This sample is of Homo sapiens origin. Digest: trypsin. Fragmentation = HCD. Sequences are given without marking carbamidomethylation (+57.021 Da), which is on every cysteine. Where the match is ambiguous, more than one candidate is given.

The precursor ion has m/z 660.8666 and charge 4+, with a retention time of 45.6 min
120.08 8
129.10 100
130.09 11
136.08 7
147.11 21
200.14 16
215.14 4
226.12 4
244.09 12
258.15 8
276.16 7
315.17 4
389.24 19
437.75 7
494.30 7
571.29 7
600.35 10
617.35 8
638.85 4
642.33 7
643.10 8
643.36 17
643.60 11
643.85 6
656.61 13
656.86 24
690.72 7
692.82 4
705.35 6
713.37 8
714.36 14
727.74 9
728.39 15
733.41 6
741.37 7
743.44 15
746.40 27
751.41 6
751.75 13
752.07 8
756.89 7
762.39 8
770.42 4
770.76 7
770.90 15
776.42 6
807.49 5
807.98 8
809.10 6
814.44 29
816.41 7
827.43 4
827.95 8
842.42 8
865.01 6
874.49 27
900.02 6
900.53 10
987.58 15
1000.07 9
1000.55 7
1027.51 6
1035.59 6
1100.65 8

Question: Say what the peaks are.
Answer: 129.10 y1-H2O, 814.44 y22+++, 746.40 y6, 874.49 y7, 656.86 p-NH3++++ M+1, 147.11 y1, 389.24 y3, 643.36 y17+++, 200.14 b2, 743.44 y13++, 987.58 y8, 770.90 b15++, 728.39 y6-H2O, 714.36 b14++, 656.61 p-NH3++++, 244.09 internal DQ, 130.09 y1-NH3, 600.35 y16+++, 900.53 y16++ M+1, 1000.07 y18++, 842.42 b8, 713.37 b7, 1100.65 y9, 258.15 y2-H2O, 762.39 b15-NH3++, 643.10 y23++++, 617.35 y5, 494.30 y8++, 690.72 y19+++, 437.75 y7++, 642.33 b6, 571.29 b5, 276.16 y2, 733.41 y20+++, 900.02 y16++, 1027.51 b10, 751.41 b21+++, 1035.59 y19++, 705.35 b14-H2O++, 807.49 y14++, 315.17 b3, 827.43 b16++

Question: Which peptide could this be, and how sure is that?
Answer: AKDQQAAEANKNASILLKELDLEK
Match confidence: firm, 99%
Other contenders: nothing close